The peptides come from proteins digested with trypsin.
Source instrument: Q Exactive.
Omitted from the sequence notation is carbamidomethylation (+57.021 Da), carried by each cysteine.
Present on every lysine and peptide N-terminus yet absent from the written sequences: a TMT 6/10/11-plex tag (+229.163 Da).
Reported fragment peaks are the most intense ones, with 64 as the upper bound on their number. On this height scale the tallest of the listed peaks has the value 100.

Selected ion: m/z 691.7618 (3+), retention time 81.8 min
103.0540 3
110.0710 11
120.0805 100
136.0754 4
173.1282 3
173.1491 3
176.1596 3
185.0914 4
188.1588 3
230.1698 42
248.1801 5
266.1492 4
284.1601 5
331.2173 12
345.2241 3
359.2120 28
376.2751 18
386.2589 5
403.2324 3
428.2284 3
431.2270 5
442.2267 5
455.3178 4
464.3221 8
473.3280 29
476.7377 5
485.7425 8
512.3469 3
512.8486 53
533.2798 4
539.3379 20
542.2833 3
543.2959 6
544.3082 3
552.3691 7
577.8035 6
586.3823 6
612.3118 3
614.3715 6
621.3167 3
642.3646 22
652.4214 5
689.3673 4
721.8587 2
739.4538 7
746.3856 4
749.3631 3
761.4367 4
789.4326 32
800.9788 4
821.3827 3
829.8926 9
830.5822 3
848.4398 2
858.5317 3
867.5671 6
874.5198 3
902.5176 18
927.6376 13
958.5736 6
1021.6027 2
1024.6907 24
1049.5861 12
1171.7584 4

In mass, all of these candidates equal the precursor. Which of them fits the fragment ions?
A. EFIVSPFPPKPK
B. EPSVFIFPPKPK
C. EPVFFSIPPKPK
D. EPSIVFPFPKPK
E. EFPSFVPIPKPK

The answer is B, EPSVFIFPPKPK. How many b and y ions match? 13 for A, 16 for B, 10 for C, 11 for D and 7 for E.

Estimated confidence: 99%
What each peak is: 120.08 Imm-F; 185.09 int. PS; 230.17 whole tag; 266.15 int. PSV-H2O; 284.16 int. PSV; 331.22 a1; 359.21 b1; 376.28 y1; 431.23 int. PSVF; 455.32 y2-H2O; 464.32 y4 2+; 473.33 y2; 512.85 y5 2+; 543.30 b3; 544.31 int. PSVFI; 552.37 int. PPK; 586.38 y6 2+; 614.37 a4; 642.36 b4; 761.44 a5; 789.43 b5; 800.98 b10 2+; 830.58 y3; 874.52 a6; 902.52 b6; 927.64 y4; 1024.69 y5; 1049.59 b7; 1171.76 y6